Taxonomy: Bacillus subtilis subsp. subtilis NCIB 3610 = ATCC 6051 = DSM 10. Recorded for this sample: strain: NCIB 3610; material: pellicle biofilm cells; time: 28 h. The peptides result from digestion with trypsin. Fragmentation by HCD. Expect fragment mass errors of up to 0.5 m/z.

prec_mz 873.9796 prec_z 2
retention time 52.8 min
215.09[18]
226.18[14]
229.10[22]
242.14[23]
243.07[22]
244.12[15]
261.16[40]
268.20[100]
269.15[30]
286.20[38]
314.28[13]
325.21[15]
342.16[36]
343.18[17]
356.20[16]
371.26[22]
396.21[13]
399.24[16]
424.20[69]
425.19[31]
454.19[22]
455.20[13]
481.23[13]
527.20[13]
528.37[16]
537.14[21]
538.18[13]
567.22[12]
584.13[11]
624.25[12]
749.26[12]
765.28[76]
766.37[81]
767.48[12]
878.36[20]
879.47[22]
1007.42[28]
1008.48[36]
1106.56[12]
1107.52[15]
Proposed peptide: LTALQNVELPMIYNK
Conf.: 99%
Chemical formula: C79H131N19O23S | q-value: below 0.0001 | Protein: Uncharacterized ABC transporter ATP-binding protein YvrO (yvrO, O34979) | Residues: 98-112 | Taxon: Bacillus subtilis | Order taken from the database: L1-T2, P10-M11, N14-K15
Explained peaks:
215.09[18] b2
226.18[14] unassigned
229.10[22] unassigned
242.14[23] unassigned
243.07[22] unassigned
244.12[15] unassigned
261.16[40] y2
268.20[100] b3-18
269.15[30] unassigned
286.20[38] b3
314.28[13] unassigned
325.21[15] unassigned
342.16[36] unassigned
343.18[17] unassigned
356.20[16] unassigned
371.26[22] a4
396.21[13] unassigned
399.24[16] b4
424.20[69] y3
425.19[31] unassigned
454.19[22] unassigned
455.20[13] unassigned
481.23[13] unassigned
527.20[13] b5
528.37[16] unassigned
537.14[21] y4
538.18[13] unassigned
567.22[12] unassigned
584.13[11] unassigned
624.25[12] b6-17
749.26[12] unassigned
765.28[76] y6
766.37[81] unassigned
767.48[12] unassigned
878.36[20] y7
879.47[22] unassigned
1007.42[28] y8
1008.48[36] unassigned
1106.56[12] y9
1107.52[15] unassigned